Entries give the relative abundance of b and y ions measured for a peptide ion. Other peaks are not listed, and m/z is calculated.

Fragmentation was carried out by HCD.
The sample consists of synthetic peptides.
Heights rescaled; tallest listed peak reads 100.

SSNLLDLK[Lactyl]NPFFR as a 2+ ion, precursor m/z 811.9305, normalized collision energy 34
175.071 4 b2
175.119 24 y1
289.114 39 b3
322.187 5 y2
402.198 21 b4
469.256 2 y3
515.282 3 b5
566.309 42 y4
611.335 1 y9^2
630.309 2 b6
680.352 40 y5
880.468 40 y6
993.552 49 y7
1108.579 100 y8
1221.663 70 y9
1334.747 9 y10

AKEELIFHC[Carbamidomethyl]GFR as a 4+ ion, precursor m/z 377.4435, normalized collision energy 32
175.119 18 y1
200.139 14 b2
322.187 4 y2
329.182 5 b3
338.653 100 y5^2
376.855 1 b9^3
379.209 14 y3
412.187 99 y6^2
458.225 17 b4
468.729 34 y7^2
479.243 3 y11^3
525.271 4 y8^2
539.240 65 y4
571.309 15 b5
589.792 4 y9^2
676.298 43 y5
684.393 4 b6
823.367 12 y6

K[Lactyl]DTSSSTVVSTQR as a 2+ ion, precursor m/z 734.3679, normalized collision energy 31
175.119 99 y1
303.178 3 y2
316.150 100 b2
404.225 22 y3
417.198 44 b3
439.241 15 y8^2
489.243 33 b9^2
491.257 87 y4
504.230 25 b4
590.326 77 y5
591.262 1 b5
678.294 4 b6
689.394 72 y6
779.342 3 b7
790.442 47 y7
877.474 59 y8
964.506 56 y9
1051.538 59 y10
1152.585 73 y11
1267.612 42 y12

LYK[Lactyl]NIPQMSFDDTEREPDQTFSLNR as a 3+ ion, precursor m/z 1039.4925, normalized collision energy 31
175.119 4 y1
277.155 4 b2
289.162 1 y2
296.160 1 b4^2
369.201 1 y6^2
402.246 1 y3
477.271 22 b3
489.278 1 y4
591.314 20 b4
636.346 1 y5
681.842 1 y11^2
704.398 15 b5
737.394 1 y6
746.363 1 y12^2
796.887 4 y13^2
854.400 3 y14^2
865.453 8 y7
929.509 1 b7
980.480 1 y8
985.448 4 y16^2
1028.964 5 y17^2
1060.550 1 b8
1077.532 2 y9
1094.484 3 y18^2
1126.512 1 b18^2
1147.582 1 b9
1158.514 2 y19^2
1190.542 3 b19^2
1206.575 1 y10
1207.040 100 y20^2
1263.582 5 y21^2
1314.600 1 b21^2
1320.603 16 y22^2
1358.116 1 b22^2
1362.676 1 y11
1409.677 1 b11
1420.661 7 y23^2
1524.704 1 b12
1592.766 1 y13
1822.820 1 y15

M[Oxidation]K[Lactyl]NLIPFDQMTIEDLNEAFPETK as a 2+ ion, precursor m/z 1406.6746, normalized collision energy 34
147.113 23 y1
348.159 85 b2
462.202 100 b3
474.256 55 y4
575.286 52 b4

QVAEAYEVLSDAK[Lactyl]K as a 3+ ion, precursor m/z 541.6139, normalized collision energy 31
147.113 27 y1
228.134 17 b2
299.171 1 b3
310.666 4 y5^2
347.229 10 y2
367.208 16 y6^2
418.266 16 y3
428.214 3 b4
499.251 19 b5
533.293 38 y4
620.325 100 y5
662.314 13 b6
733.409 26 y6
791.357 13 b7
832.477 1 y7
890.425 5 b8
1003.509 3 b9
1276.606 2 b12

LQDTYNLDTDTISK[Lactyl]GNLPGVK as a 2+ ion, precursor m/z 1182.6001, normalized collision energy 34
147.113 8 y1
242.150 24 b2
246.181 6 y2
303.203 9 y3
357.177 11 b3
400.255 100 y4
458.225 6 b4
513.340 12 y5
627.382 6 y6
684.404 19 y7
884.520 11 y8
971.552 21 y9
1084.636 5 y10
1185.684 9 y11
1300.711 8 y12
1401.758 7 y13
1516.785 7 y14
1629.869 7 y15

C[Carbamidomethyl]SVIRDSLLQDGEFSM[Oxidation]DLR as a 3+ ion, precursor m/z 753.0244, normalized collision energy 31
175.119 68 y1
288.203 100 y2
392.687 18 y6^2
403.230 5 y3
543.232 20 y9^2
550.265 15 y4
637.297 42 y5
672.832 10 b12^2
731.350 8 b6
737.354 2 b13^2
784.366 41 y6
913.408 39 y7
931.467 65 b8
955.967 9 y16^2
970.430 25 y8
1044.551 49 b9
1085.457 38 y9
1172.609 23 b10
1213.515 8 y10
1326.599 3 y11
1344.658 1 b12

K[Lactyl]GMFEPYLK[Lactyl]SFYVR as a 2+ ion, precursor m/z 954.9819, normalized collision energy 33
175.119 18 y1
258.145 28 b2
389.185 57 b3
536.254 5 b4
584.319 3 y4
622.837 5 y9^2
665.296 3 b5
671.351 14 y5
871.467 14 y6
984.551 7 y7
1147.615 7 y8
1244.667 100 y9
1373.710 24 y10
1520.778 14 y11